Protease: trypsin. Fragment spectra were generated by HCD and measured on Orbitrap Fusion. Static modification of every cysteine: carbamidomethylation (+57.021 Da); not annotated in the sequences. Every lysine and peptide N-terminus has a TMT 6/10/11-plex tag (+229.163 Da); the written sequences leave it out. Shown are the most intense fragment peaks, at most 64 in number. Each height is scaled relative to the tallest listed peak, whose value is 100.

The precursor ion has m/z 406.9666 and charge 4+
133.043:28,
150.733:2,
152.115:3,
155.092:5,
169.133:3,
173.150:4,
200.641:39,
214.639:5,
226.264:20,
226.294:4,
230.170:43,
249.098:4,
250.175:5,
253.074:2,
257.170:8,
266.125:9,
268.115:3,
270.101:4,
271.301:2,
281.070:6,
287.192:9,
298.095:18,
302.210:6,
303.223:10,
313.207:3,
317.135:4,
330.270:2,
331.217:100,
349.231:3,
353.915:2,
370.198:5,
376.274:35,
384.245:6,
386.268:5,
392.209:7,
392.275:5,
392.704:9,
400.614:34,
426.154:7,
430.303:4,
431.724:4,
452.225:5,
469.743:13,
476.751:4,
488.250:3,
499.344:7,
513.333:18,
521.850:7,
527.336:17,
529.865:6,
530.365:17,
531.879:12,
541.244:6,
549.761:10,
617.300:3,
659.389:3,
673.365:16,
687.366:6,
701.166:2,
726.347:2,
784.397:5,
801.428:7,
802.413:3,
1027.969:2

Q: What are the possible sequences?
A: TPVCHQCHK 99%

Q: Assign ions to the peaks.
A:
mz,ion
376.274,y1 +K
513.333,y2 +H
257.170,y2^2
673.365,y3 +C
801.428,y4 +Q
469.743,y5^2 +H
549.761,y6^2 +C
331.217,b1 +T
527.336,b3 +PV
687.366,b4 +C
476.751,b6^2 +HQ
784.397,y4-17
392.704,y4-17^2
541.244,y6-17^2
303.223,a1
499.344,a3
266.125,int. HQ
270.101,int. CH-28
298.095,int. CH
426.154,int. CHQ
133.043,immonium C(cam)
230.170,intact tag

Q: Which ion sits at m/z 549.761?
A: That's y6^2 at m/z 549.761, in other words the last 6 residues (CHQCHK), charge 2+.

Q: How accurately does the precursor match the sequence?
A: From the calculated m/z, 406.9668, an error of -0.4 ppm follows.

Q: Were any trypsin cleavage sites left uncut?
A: The peptide contains none.